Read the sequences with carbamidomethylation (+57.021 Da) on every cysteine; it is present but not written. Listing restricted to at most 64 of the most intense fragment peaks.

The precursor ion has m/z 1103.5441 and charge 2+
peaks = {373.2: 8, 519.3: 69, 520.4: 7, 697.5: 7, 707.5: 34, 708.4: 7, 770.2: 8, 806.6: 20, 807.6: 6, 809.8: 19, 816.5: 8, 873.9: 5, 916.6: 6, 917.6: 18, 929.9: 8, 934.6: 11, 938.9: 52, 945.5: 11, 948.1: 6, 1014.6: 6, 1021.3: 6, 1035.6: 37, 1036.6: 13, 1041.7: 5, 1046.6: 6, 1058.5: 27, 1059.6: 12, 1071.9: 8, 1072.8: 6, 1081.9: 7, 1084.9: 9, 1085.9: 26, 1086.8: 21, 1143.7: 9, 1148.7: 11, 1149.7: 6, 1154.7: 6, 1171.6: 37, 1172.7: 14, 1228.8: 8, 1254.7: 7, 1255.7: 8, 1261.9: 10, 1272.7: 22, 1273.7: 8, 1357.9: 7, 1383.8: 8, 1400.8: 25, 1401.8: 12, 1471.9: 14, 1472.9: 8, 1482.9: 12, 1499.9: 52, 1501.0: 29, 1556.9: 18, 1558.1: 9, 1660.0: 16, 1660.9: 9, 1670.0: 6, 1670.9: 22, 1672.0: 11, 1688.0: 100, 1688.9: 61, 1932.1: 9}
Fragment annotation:
y4	519.3
y6	707.5
y7	806.6
y8	934.6
y9	1035.6
y10	1148.7
y11	1261.9
y14^2	809.8
y16^2	938.9
y18^2	1046.6
b7	816.5
b8	945.5
b9	1058.5
b10	1171.6
b11	1272.7
b12	1400.8
b13	1499.9
b14	1556.9
b15	1688.0
b17	1932.1
y8-H2O	916.6
y8-NH3	917.6
b9-NH3	1041.7
b10-NH3	1154.7
b11-H2O	1254.7
b11-NH3	1255.7
b12-NH3	1383.8
b13-NH3	1482.9
b15-H2O	1670.0
b15-NH3	1670.9
a10	1143.7
a15	1660.0
y4+i	520.4
y6+i	708.4
y7+i	807.6
y9+i	1036.6
b9+i	1059.6
y10+i	1149.7
b10+i	1172.7
b11+i	1273.7
b12+i	1401.8
b13+i	1501.0
b14+i	1558.1
b15-NH3+i	1672.0
b15+i	1688.9
Match: NTDEEARELLTQVGMPFQK
Assignment confidence: near certain
Other contenders: nothing close
PTMs: none
Molecular formula: C94H152N26O33S
Share of listed intensity explained: 84%
Bond coverage: 13 of 18
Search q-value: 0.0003
From protein: Large ribosomal subunit protein uL5 (rplE, P12877)
Species: Bacillus subtilis
Order taken from the database: T2-D3, A6-R7, P16-F17, Q18-K19

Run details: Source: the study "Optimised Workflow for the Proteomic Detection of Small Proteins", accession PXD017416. Sample origin: Bacillus subtilis subsp. subtilis str. 168. Enzymatic digestion was performed using trypsin. Fragmentation mode: CID. The fragment scans are low resolution (about ±0.5 m/z).